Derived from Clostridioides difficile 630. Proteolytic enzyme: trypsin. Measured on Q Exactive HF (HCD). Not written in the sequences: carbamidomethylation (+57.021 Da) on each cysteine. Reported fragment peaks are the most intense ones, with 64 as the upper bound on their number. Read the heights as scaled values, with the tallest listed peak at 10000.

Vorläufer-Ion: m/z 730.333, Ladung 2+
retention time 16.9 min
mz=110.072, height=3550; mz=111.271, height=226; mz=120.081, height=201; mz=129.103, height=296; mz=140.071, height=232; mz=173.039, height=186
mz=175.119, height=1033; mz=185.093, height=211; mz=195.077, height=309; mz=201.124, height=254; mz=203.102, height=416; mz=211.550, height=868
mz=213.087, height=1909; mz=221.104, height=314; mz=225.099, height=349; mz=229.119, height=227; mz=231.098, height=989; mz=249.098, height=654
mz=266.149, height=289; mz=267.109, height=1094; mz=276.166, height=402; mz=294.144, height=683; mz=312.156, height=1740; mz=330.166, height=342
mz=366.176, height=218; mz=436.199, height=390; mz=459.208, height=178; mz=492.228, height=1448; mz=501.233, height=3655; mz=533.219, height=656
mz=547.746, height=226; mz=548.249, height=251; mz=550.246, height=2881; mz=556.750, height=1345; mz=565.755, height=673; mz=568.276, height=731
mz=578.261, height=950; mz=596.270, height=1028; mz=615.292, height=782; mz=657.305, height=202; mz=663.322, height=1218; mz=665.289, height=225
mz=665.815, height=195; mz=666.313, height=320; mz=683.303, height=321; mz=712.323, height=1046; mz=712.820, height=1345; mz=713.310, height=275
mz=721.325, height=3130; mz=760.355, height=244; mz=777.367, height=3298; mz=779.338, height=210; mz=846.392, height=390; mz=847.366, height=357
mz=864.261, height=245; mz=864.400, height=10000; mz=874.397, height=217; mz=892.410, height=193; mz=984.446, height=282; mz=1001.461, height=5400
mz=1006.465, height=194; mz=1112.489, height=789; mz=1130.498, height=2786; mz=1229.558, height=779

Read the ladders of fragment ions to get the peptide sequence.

A precursor at m/z 730.333 with charge 2+ means a neutral mass of 1458.651 Da.

Stepping through the y ions from the C-terminus, beginning from water plus a proton (19.018):
y1 175.119: +156.101 = R
y2 276.166: +101.047 = T
y3 436.199: +160.033 = C(+57.02)
y4 550.246: +114.047 = N
y5 663.322: +113.076 = L/I
y6 777.367: +114.045 = N
y7 864.400: +87.033 = S
y8 1001.461: +137.061 = H
y9 1130.498: +129.037 = E
y10 1229.558: +99.060 = V
MH+ exceeds the last y ion by 230.10, corresponding to a gap, perhaps E + T, or M + V

b series | from N-terminus | start H+ (1.007):
b2 231.098: +230.091 = a gap, perhaps E + T, or M + V
b3 330.166: +99.068 = V
b4 459.208: +129.042 = E
b5 596.270: +137.062 = H
b6 683.303: +87.033 = S

Together the steps give (230.091 Da)VEHSNLNCTR, with each open stretch written as its mass. Each L may be isoleucine.

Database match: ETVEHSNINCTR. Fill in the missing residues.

Gap 230.091 -> ET (230.090)
Peptide mass: 1458.652 Da (calculated).

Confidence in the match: 99%
Ion assignments:
110.072  imm(H)
175.119  y1
201.124  internal TV
203.102  a2
213.087  b2-H2O
225.099  internal HS
229.119  internal VE
231.098  b2
249.098  internal EH-H2O
267.109  internal EH
276.166  y2
312.156  b3-H2O
330.166  b3
366.176  internal VEH
436.199  y3
459.208  b4
492.228  y8-H2O²⁺
501.233  y8²⁺
533.219  y4-NH3
550.246  y4
556.750  y9-H2O²⁺
565.755  y9²⁺
568.276  a5
578.261  b5-H2O
596.270  b5
615.292  y10²⁺
657.305  y11-NH3²⁺
663.322  y5
665.289  b6-H2O
665.815  y11²⁺
683.303  b6
721.325  prec-H2O²⁺
760.355  y6-NH3
777.367  y6
779.338  b7-H2O
846.392  y7-H2O
847.366  y7-NH3
864.400  y7
892.410  b8-H2O
984.446  y8-NH3
1001.461  y8
1006.465  b9-H2O
1112.489  y9-H2O
1130.498  y9
1229.558  y10